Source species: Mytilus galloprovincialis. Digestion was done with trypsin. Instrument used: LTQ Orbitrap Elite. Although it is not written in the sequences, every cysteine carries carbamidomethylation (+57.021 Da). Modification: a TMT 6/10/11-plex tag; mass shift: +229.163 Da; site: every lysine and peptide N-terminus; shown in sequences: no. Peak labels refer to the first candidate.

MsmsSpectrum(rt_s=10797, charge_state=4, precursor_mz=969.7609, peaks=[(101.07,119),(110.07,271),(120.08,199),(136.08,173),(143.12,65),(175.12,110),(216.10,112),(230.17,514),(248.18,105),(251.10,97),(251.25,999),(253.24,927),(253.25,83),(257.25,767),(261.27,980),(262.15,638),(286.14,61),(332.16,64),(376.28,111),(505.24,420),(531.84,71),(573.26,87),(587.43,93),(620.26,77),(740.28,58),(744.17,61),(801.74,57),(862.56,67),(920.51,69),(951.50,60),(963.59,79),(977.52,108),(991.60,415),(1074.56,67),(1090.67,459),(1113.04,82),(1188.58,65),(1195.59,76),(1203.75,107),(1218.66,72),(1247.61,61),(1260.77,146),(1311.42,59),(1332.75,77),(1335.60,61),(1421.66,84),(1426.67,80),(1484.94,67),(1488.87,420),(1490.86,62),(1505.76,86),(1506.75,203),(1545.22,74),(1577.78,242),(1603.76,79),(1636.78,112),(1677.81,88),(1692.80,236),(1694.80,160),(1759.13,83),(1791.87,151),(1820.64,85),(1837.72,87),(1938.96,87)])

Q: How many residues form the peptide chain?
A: Number of residues: 27.

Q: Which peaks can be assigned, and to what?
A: 175.12 is y1 +R, 262.15 is y2 +S, 505.24 is y4 +QD, 620.26 is y5 +D, 977.52 is y6 +K, 1218.66 is y8 +QL, 1506.75 is y10 +CQ, 1577.78 is y11 +A, 1692.80 is y12 +D, 1791.87 is y13 +V, 1938.96 is y14 +F, 1113.04 is y17++ +SQA, 587.43 is b1 +K, 862.56 is b3 +FQ, 991.60 is b4 +E, 1090.67 is b5 +V, 1203.75 is b6 +I, 1260.77 is b7 +G, 1488.87 is b9 +ID, 1636.78 is y26-NH3++, 286.14 is int GID, 101.07 is Q immonium, 120.08 is F immonium, 136.08 is Y immonium, 230.17 is intact tag

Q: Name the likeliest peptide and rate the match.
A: KFQEVIGIDYSQAFVDACQQLKDQDSR
Certainty: near certain
Not ruled out: none in contention

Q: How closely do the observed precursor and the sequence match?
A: m/z calculated: 969.7606. Resulting error: +0.3 ppm.

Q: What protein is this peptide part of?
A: Methyltransferase type 11 domain-containing protein (MGAL_10B049670, A0A8B6H7Z8), residues 118 to 144; it is shared, with other genes numbering 2.